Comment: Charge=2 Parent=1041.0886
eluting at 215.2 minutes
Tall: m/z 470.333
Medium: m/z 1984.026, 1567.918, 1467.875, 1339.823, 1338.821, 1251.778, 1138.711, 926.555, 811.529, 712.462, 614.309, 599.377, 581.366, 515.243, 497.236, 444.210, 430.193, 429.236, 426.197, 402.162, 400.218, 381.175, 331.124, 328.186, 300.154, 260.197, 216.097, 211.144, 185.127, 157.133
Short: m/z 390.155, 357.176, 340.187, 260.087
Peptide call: ALDSGAVESLVIDVIEPLIK 99%
Mods: none
Error: -2.0 ppm
Explained intensity: 81%
Bond coverage: 14 of 19
Precursor neutral mass: 2080.163 Da
Residues whose order the peaks leave open: A1-L2, S4-G5, V11-I12, P17-L18, I19-K20
What each peak is: 157.133 = a(2) | 185.127 = b(2) | 211.144 = internal PL | 216.097 = internal SGA | 260.087 = internal DSG | 260.197 = y(2) | 300.154 = b(3) | 328.186 = internal VID | 331.124 = internal DSGA | 340.187 = internal IEP | 357.176 = internal GAVE | 426.197 = b(5)-H2O | 429.236 = internal VESL | 444.210 = b(5) | 470.333 = y(4) | 497.236 = b(6)-H2O | 515.243 = b(6) | 581.366 = y(5)-H2O | 599.377 = y(5) | 614.309 = b(7) | 712.462 = y(6) | 811.529 = y(7) | 926.555 = y(8) | 1138.711 = y(10) | 1251.778 = y(11) | 1338.821 = y(12) | 1467.875 = y(13)

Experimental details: Conditions of this sample: organism: Trichodesmium; material: colonies of mixed morphology; setting: open ocean surface, subtropical Atlantic; extract: SDS protein extract, tryptic digest. Digestion was done with trypsin. Instrument of acquisition: Q Exactive HF.